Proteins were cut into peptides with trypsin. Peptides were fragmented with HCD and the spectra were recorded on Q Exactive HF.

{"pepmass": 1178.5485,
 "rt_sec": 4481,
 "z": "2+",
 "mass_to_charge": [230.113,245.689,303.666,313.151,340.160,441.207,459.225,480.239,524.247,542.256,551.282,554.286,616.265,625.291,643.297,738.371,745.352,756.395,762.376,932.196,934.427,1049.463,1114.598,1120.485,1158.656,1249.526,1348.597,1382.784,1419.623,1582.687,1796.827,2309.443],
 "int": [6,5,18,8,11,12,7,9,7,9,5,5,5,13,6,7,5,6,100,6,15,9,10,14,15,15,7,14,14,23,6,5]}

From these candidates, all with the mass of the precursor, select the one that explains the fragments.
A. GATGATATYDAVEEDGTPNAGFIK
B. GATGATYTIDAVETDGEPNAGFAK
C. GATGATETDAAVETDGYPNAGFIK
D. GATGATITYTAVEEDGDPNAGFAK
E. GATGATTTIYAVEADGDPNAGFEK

Selected: E, GATGATTTIYAVEADGDPNAGFEK. b and y ions that find a matching peak: 2 for A, 2 for B, 2 for C, 6 for D and 13 for E.

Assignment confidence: 99%
Labelled peaks: 230.113 -> b3, 340.160 -> b5-H2O, 441.207 -> b6-H2O, 459.225 -> b6, 480.239 -> y4, 542.256 -> b7-H2O, 551.282 -> y5, 616.265 -> y12-H2O 2+, 643.297 -> b8-H2O, 745.352 -> y7-NH3, 756.395 -> b9-H2O, 762.376 -> y7, 934.427 -> y9, 1049.463 -> y10, 1120.485 -> y11, 1249.526 -> y12, 1348.597 -> y13, 1419.623 -> y14, 1582.687 -> y15, 1796.827 -> y17